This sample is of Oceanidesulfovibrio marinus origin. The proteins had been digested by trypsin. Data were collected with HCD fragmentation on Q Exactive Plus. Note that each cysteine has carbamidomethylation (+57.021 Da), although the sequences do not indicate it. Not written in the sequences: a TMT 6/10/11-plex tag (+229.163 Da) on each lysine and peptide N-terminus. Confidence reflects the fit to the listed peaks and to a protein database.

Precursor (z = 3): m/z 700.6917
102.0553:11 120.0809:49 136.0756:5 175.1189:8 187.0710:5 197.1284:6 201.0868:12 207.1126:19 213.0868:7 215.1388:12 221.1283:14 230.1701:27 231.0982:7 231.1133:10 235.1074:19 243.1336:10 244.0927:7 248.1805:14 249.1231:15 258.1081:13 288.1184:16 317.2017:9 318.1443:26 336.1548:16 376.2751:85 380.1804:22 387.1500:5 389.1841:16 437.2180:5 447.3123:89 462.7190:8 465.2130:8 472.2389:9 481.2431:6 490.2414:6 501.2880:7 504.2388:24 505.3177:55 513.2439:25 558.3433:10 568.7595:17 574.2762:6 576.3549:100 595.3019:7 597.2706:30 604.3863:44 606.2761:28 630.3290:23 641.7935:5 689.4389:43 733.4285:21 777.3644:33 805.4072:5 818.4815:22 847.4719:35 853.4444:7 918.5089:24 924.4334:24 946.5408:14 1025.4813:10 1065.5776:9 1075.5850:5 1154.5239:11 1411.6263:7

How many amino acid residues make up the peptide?
It has 15 residues.

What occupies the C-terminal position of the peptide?
That is lysine (K).

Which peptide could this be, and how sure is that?
SPSEM[Oxidation]FTEGAEIEAK
Confidence: 0.99

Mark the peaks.
376.2751 -> y1 +K, 447.3123 -> y2 +A, 576.3549 -> y3 +E, 689.4389 -> y4 +I, 818.4815 -> y5 +E, 946.5408 -> y7 +GA, 1075.5850 -> y8 +E, 317.2017 -> b1 +S, 501.2880 -> b3 +PS, 630.3290 -> b4 +E, 777.3644 -> b5 +M[Oxidation], 924.4334 -> b6 +F, 1025.4813 -> b7 +T, 1154.5239 -> b8 +E, 1411.6263 -> b11 +GAE, 558.3433 -> y3-H2O, 187.0710 -> int. EG, 201.0868 -> int. AE, 213.0868 -> int. TE-H2O, 215.1388 -> int. EI-CO, 221.1283 -> int. FT-CO, 231.0982 -> int. TE, 231.1133 -> int. FT-H2O, 243.1336 -> int. EI, 249.1231 -> int. FT, 258.1081 -> int. EGA, 288.1184 -> int. TEG, 387.1500 -> int. EGAE, 102.0553 -> imm. E, 120.0809 -> imm. F, 230.1701 -> whole tag